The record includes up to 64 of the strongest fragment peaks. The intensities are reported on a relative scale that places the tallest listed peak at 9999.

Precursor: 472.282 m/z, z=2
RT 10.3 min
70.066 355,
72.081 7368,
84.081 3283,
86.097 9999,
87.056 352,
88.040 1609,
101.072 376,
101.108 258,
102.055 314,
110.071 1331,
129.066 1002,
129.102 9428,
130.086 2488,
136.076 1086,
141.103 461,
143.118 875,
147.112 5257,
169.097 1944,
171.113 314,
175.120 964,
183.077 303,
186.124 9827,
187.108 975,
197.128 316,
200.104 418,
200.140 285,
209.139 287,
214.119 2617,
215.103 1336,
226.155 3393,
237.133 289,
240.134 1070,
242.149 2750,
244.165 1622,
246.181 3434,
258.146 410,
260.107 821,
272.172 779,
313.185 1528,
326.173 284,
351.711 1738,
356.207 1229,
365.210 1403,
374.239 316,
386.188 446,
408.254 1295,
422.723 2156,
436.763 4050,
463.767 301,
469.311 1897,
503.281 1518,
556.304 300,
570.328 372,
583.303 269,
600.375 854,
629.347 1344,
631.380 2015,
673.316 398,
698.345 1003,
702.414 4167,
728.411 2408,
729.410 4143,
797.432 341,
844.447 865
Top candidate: AGIAKEQVK [0.99]
Molecular formula: C41H74N12O13; Calculated monoisotopic mass: 942.5498 Da; Explained intensity: 57%; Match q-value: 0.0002; Protein match: acetyl-CoA C-acetyltransferase (100117970, A0A7M7Q6S2); Organism: Nasonia vitripennis; Neutral mass: 942.549 Da; Order not fixed by the main ion series: none
Interpreted peaks:
72.08 imm V
84.08 imm K-NH3
86.10 imm L/I
101.07 a2
101.11 imm K
102.06 imm E
129.07 b2
129.10 y1-H2O
130.09 y1-NH3
143.12 int GI-CO
147.11 y1
171.11 int GI
200.14 int AK
240.13 int KE-H2O
242.15 b3
246.18 y2
258.15 int KE
313.19 b4
351.71 y6^2+
374.24 y3
408.25 y7^2+
436.76 y8^2+
463.77 precursor-NH3^2+
503.28 y4
570.33 b6
631.38 y5
702.41 y6

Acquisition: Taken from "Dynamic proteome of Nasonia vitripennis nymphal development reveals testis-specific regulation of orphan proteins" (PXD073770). The sample derives from Nasonia vitripennis. Proteins were cut into peptides with trypsin. Which instrument? Q Exactive HF.